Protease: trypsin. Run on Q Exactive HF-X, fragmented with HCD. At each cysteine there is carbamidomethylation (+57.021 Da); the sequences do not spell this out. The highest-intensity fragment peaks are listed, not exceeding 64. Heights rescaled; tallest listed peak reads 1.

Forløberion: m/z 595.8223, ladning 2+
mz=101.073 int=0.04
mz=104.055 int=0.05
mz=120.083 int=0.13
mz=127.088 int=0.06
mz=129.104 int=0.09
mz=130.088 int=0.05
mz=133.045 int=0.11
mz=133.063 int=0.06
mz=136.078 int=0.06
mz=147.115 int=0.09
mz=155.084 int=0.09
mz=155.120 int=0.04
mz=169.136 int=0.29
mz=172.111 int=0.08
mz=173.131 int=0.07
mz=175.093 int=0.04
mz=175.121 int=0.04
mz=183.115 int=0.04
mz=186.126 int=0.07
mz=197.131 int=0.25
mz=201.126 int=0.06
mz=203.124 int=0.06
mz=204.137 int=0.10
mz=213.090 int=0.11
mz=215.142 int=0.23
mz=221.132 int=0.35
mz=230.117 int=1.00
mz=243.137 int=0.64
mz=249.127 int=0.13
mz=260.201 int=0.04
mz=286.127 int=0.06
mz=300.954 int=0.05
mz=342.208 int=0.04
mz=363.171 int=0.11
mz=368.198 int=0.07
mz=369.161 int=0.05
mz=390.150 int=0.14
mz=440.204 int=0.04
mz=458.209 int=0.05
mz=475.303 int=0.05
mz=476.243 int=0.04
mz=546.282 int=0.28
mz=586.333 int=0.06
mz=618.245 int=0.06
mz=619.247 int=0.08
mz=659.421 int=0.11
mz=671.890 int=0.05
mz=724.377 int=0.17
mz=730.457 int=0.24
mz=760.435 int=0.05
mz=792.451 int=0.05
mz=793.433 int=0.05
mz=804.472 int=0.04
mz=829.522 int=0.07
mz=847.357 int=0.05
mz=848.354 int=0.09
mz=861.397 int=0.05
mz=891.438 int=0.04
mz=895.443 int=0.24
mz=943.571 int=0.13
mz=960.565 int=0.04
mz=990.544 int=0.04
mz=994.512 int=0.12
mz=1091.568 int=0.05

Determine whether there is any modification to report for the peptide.
No modifications to list.

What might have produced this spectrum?
VPVGNPFFEGK (confidence 99%)

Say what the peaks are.
  120.08 Imm-F
  129.10 y1-18
  130.09 y1-17
  147.12 y1
  169.14 a2
  186.13 y2-18
  197.13 b2
  204.14 y2
  368.20 int. PVGN
  546.28 y10^2
  724.38 y6
  895.44 y8
  994.51 y9
  1091.57 y10
Apparently also in the isolation window: TFNVALASQIK [z=2] - b2 249.13, y2 260.20, b3 363.17, y6 659.42, y7 730.46, y8 829.52, y9 943.57